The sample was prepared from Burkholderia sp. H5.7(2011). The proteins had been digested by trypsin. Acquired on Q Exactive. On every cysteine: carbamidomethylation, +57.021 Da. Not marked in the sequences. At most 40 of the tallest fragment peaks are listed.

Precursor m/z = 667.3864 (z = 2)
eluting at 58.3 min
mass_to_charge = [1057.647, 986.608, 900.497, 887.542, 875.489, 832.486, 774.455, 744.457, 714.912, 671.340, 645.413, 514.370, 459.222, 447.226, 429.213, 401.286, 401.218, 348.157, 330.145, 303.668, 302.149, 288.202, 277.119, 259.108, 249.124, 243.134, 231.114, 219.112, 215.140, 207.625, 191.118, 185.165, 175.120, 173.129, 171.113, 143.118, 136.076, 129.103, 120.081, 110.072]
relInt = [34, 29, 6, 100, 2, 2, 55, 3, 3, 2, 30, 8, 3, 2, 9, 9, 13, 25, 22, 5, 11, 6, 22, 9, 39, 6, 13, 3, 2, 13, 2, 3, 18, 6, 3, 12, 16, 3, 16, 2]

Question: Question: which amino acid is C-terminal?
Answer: Residue: arginine (R).

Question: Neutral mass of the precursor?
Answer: The calculation (m/z − 1.00728) × 2 returns 1332.758 Da.

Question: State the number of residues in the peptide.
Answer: The peptide is 11 residues long.

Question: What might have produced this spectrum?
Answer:
#1 EFAVLEMLLLR - 99%

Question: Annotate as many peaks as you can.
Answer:
* 120.081 = imm F
* 143.118 = internal AV-CO
* 171.113 = internal AV
* 175.120 = y1
* 191.118 = internal FA-CO
* 215.140 = internal LE-CO
* 219.112 = internal FA
* 243.134 = internal LE
* 249.124 = a2
* 259.108 = b2-H2O
* 277.119 = b2
* 288.202 = y2
* 330.145 = b3-H2O
* 348.157 = b3
* 401.286 = y3
* 429.213 = b4-H2O
* 447.226 = b4
* 514.370 = y4
* 645.413 = y5
* 671.340 = b6-H2O
* 774.455 = y6
* 887.542 = y7
* 986.608 = y8
* 1057.647 = y9

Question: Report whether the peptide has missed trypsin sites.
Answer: None.

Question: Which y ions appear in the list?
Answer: y1, y2, y3, y4, y5, y6, y7, y8 and y9.